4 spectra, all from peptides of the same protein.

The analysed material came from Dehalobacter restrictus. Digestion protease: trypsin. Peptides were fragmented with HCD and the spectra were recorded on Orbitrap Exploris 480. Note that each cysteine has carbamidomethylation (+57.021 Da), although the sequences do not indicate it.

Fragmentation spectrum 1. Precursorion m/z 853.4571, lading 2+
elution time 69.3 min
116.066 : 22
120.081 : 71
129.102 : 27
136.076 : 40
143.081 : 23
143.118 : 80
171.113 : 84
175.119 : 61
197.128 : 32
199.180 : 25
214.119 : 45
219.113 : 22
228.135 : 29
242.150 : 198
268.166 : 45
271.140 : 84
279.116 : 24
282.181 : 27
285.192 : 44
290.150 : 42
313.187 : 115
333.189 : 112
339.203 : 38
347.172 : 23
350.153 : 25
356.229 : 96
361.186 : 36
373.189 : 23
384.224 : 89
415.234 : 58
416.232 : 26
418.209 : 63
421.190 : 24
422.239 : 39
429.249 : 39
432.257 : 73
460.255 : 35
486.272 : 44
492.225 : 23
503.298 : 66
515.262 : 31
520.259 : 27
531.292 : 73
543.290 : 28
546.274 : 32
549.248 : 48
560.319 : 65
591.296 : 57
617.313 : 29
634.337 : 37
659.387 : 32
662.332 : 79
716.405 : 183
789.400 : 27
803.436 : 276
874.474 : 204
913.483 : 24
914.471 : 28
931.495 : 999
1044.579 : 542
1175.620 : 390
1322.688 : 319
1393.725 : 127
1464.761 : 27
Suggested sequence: GIAAAFMLGASGVQVGTR
ID confidence: 99%
Ions assigned: [(120.081, "immonium F"), (143.081, "int. AA"), (143.118, "a(2)"), (171.113, "b(2)"), (175.119, "y(1)"), (214.119, "int. AAA"), (219.113, "int. AF"), (228.135, "int. VQ"), (242.150, "b(3)"), (279.116, "int. FM"), (285.192, "a(4)"), (290.150, "int. AAF"), (313.187, "b(4)"), (333.189, "y(3)"), (350.153, "int. AFM"), (356.229, "a(5)"), (361.186, "int. AAAF"), (373.189, "int. MLGA"), (384.224, "b(5)"), (415.234, "y(4)-NH3"), (421.190, "int. AAFM"), (432.257, "y(4)"), (503.298, "a(6)"), (531.292, "b(6)"), (543.290, "y(5)-NH3"), (560.319, "y(5)"), (634.337, "a(7)"), (659.387, "y(6)"), (662.332, "b(7)"), (716.405, "y(7)"), (803.436, "y(8)"), (874.474, "y(9)"), (913.483, "y(10)-H2O"), (914.471, "y(10)-NH3"), (931.495, "y(10)"), (1044.579, "y(11)"), (1175.620, "y(12)"), (1322.688, "y(13)"), (1393.725, "y(14)"), (1464.761, "y(15)")]

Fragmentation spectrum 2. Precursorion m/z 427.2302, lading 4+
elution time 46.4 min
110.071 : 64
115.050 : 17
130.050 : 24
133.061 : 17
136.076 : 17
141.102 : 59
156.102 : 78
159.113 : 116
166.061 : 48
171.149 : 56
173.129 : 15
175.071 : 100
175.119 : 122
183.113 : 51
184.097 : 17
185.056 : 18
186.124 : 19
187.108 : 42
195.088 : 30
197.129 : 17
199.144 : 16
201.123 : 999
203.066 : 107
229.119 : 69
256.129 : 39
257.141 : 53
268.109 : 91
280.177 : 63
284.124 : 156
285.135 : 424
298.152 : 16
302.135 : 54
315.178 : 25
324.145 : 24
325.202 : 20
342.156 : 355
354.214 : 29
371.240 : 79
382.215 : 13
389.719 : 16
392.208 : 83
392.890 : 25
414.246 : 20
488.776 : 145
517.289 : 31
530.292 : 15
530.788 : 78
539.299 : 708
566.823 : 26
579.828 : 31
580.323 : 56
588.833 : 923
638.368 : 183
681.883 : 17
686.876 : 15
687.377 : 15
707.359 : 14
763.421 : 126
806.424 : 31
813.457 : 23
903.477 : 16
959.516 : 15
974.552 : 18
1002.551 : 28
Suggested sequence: DIDSVVTGRPTGHPVR
ID confidence: 99%
Ions assigned: [(110.071, "immonium H"), (159.113, "int. SV-CO"), (171.149, "int. VV-CO"), (175.071, "int. DS-CO"), (175.119, "y(1)"), (185.056, "int. DS-H2O"), (186.124, "y(3)²⁺"), (187.108, "int. SV"), (195.088, "int. GH"), (197.129, "int. PV"), (199.144, "int. VV"), (201.123, "a(2)"), (203.066, "int. DS"), (229.119, "b(2)"), (256.129, "int. PTG"), (284.124, "int. DSV-H2O"), (302.135, "int. DSV"), (315.178, "int. TGR"), (354.214, "y(3)-NH3"), (371.240, "y(3)"), (382.215, "y(7)²⁺"), (392.890, "y(11)³⁺"), (414.246, "int. VTGR"), (488.776, "y(9)²⁺"), (530.292, "y(10)-H2O²⁺"), (530.788, "y(10)-NH3²⁺"), (539.299, "y(10)²⁺"), (579.828, "y(11)-H2O²⁺"), (580.323, "y(11)-NH3²⁺"), (588.833, "y(11)²⁺"), (638.368, "y(12)²⁺"), (681.883, "y(13)²⁺"), (763.421, "y(7)"), (959.516, "y(9)-NH3")]

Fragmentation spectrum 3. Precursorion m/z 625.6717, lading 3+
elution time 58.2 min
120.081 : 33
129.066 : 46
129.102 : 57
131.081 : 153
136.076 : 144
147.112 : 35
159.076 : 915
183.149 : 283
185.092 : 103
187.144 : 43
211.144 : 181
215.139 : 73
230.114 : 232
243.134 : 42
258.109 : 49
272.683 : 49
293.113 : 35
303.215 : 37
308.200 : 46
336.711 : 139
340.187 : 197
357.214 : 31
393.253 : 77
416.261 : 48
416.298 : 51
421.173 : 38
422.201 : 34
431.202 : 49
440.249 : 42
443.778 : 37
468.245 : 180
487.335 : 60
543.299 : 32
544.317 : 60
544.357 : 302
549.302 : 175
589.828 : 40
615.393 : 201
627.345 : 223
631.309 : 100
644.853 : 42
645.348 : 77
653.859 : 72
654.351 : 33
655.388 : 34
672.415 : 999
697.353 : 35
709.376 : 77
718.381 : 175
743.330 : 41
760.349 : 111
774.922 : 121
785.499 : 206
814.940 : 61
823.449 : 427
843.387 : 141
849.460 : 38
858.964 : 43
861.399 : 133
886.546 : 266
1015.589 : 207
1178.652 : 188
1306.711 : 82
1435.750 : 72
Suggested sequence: TGAPLEQYETLGAGALRK
ID confidence: 99%
Ions assigned: [(129.066, "int. GA"), (129.102, "y(1)-H2O"), (131.081, "a(2)"), (136.076, "immonium Y"), (147.112, "y(1)"), (159.076, "b(2)"), (183.149, "int. PL-CO"), (187.144, "int. TL-CO"), (211.144, "int. PL"), (215.139, "int. TL"), (230.114, "b(3)"), (243.134, "int. LE"), (258.109, "int. EQ"), (272.683, "y(5)²⁺"), (293.113, "int. YE"), (303.215, "y(2)"), (308.200, "y(6)²⁺"), (336.711, "y(7)²⁺"), (340.187, "int. PLE"), (393.253, "y(8)²⁺"), (416.298, "y(3)"), (421.173, "int. EQY"), (440.249, "b(5)"), (443.778, "y(9)²⁺"), (468.245, "int. PLEQ"), (487.335, "y(4)"), (544.357, "y(5)"), (549.302, "y(15)³⁺"), (589.828, "y(11)²⁺"), (615.393, "y(6)"), (631.309, "int. PLEQY"), (644.853, "y(12)-H2O²⁺"), (645.348, "y(12)-NH3²⁺"), (653.859, "y(12)²⁺"), (655.388, "y(7)-NH3"), (672.415, "y(7)"), (697.353, "b(7)"), (709.376, "y(13)-H2O²⁺"), (718.381, "y(13)²⁺"), (760.349, "int. PLEQYE"), (774.922, "y(14)²⁺"), (785.499, "y(8)"), (814.940, "y(15)-NH3²⁺"), (823.449, "y(15)²⁺"), (843.387, "b(8)-NH3"), (858.964, "y(16)²⁺"), (886.546, "y(9)"), (1015.589, "y(10)"), (1178.652, "y(11)"), (1306.711, "y(12)"), (1435.750, "y(13)")]

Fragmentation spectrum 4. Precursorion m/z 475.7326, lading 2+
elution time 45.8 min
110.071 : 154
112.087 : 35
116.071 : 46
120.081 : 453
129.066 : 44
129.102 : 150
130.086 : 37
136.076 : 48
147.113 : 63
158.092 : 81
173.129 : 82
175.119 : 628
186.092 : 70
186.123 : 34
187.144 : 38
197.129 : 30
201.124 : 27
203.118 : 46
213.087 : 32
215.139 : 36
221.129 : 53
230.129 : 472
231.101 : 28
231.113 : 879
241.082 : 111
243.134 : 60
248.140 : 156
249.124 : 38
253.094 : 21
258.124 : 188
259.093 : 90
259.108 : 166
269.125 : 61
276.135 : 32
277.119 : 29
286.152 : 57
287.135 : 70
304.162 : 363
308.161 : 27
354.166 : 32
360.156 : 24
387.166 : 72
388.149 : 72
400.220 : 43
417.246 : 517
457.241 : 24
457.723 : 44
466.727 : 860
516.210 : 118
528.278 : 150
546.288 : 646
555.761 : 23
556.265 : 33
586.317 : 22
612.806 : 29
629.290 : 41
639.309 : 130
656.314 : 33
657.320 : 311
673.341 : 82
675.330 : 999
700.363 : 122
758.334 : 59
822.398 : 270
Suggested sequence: QFEELER
ID confidence: 99%
Ions assigned: [(112.087, "immonium R-NH3"), (120.081, "immonium F"), (158.092, "y(1)-NH3"), (175.119, "y(1)"), (215.139, "int. EL-CO"), (241.082, "int. EE-H2O"), (243.134, "int. EL"), (248.140, "a(2)"), (249.124, "int. FE-CO"), (258.124, "b(2)-H2O"), (259.093, "int. EE"), (259.108, "b(2)-NH3"), (276.135, "b(2)"), (277.119, "int. FE"), (286.152, "y(2)-H2O"), (287.135, "y(2)-NH3"), (304.162, "y(2)"), (387.166, "b(3)-H2O"), (388.149, "b(3)-NH3"), (400.220, "y(3)-NH3"), (417.246, "y(3)"), (466.727, "prec-H2O²⁺"), (516.210, "b(4)-H2O"), (528.278, "y(4)-H2O"), (546.288, "y(4)"), (629.290, "b(5)-H2O"), (657.320, "y(5)-H2O"), (675.330, "y(5)"), (758.334, "b(6)-H2O"), (822.398, "y(6)")]

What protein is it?
Probable nitronate monooxygenase (fabK, A0A857DJP4).

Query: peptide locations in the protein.
GIAAAFMLGASGVQVGTR (177-194), DIDSVVTGRPTGHPVR (216-231), QFEELER (240-246), TGAPLEQYETLGAGALRK (247-264).

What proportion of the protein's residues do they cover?
Of the 316 residues in the protein, the peptides cover 59, or 19%.